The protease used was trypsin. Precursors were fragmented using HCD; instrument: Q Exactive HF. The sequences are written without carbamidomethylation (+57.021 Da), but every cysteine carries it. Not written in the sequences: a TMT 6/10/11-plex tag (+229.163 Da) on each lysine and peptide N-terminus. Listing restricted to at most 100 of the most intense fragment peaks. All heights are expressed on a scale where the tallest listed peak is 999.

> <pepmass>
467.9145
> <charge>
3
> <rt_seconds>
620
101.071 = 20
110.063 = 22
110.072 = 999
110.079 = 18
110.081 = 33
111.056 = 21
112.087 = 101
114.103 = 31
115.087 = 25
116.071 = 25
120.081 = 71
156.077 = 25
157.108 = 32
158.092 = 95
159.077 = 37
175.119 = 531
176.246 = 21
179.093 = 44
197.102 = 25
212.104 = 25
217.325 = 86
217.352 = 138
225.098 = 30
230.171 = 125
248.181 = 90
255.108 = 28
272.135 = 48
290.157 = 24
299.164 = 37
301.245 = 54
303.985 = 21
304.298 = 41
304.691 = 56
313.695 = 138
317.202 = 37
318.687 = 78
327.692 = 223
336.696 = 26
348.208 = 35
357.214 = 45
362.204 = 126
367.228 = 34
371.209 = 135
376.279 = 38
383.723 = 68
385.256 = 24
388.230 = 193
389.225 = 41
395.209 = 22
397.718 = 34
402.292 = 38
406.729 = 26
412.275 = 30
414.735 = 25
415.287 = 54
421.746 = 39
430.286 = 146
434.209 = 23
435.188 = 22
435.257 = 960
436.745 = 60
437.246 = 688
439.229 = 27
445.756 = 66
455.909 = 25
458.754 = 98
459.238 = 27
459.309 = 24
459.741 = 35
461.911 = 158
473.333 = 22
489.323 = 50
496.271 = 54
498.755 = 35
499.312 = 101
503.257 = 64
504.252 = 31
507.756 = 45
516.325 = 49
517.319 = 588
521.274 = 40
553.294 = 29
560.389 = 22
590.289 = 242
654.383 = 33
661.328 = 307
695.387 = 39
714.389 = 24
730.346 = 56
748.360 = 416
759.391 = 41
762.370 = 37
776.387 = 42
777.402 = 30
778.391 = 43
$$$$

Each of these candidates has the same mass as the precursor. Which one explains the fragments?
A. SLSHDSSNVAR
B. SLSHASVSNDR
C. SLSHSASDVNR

SLSHSASDVNR, choice C. The b and y ions that match come to 7 for A, 9 for B and 14 for C.

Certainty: very strong
Peak annotations:
| m/z | ion |
|---|---|
| 110.072 | imm H |
| 112.087 | imm R-NH3 |
| 157.108 | y1-H2O |
| 158.092 | y1-NH3 |
| 159.077 | internal SA |
| 175.119 | y1 |
| 197.102 | internal SH-CO |
| 225.098 | internal SH |
| 230.171 | tag ion |
| 272.135 | y2-NH3 |
| 317.202 | b1 |
| 318.687 | b4-H2O(2+) |
| 327.692 | b4(2+) |
| 362.204 | b5-H2O(2+) |
| 371.209 | b5(2+) |
| 388.230 | y3 |
| 397.718 | b6-H2O(2+) |
| 402.292 | a2 |
| 406.729 | b6(2+) |
| 412.275 | b2-H2O |
| 430.286 | b2 |
| 434.209 | y8-H2O(2+) |
| 461.911 | precursor-H2O(3+) |
| 489.323 | a3 |
| 498.755 | b8-H2O(2+) |
| 499.312 | b3-H2O |
| 503.257 | y4 |
| 507.756 | b8(2+) |
| 517.319 | b3 |
| 590.289 | y5 |
| 654.383 | b4 |
| 661.328 | y6 |
| 730.346 | y7-H2O |
| 748.360 | y7 |